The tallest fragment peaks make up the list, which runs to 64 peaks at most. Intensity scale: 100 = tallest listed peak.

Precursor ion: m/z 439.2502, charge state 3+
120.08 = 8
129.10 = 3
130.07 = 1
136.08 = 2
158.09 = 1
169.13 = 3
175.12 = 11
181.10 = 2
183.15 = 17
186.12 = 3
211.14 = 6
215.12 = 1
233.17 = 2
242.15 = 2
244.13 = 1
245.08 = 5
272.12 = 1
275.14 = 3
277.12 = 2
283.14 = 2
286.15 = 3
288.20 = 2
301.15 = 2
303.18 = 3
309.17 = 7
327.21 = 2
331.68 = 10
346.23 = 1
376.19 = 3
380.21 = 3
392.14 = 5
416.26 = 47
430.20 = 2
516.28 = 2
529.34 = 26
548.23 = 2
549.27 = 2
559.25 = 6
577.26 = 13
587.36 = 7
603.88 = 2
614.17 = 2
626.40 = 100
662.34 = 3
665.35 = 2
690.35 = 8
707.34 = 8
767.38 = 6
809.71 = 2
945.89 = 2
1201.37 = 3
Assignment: GKDEFLPILQR
Confidence: 99%
Modified residues: none
Precursor mass error: -0.6 ppm
Source protein: Glycerol-3-phosphate 1-O-acyltransferase (PF3D7_1212500, Q8I5S7)
Observed mass: 1314.729 Da
Residues the ladder does not order: G1-K2, E4-F5
Identified fragments:
158.09  y1-NH3
175.12  y1
183.15  internal LP-CO
186.12  b2
211.14  internal LP
242.15  internal LQ
244.13  internal KD
245.08  internal DE
277.12  internal EF
283.14  b3-H2O
286.15  y2-NH3
301.15  b3
303.18  y2
392.14  internal DEF
416.26  y3
529.34  y4
549.27  a5
559.25  b5-H2O
577.26  b5
626.40  y5
690.35  b6

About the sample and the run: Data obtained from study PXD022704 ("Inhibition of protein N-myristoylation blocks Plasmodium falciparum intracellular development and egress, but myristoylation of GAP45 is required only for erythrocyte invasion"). Organism(s): Plasmodium falciparum 3D7. The enzyme used for digestion was trypsin. Instrument for these spectra: Q Exactive.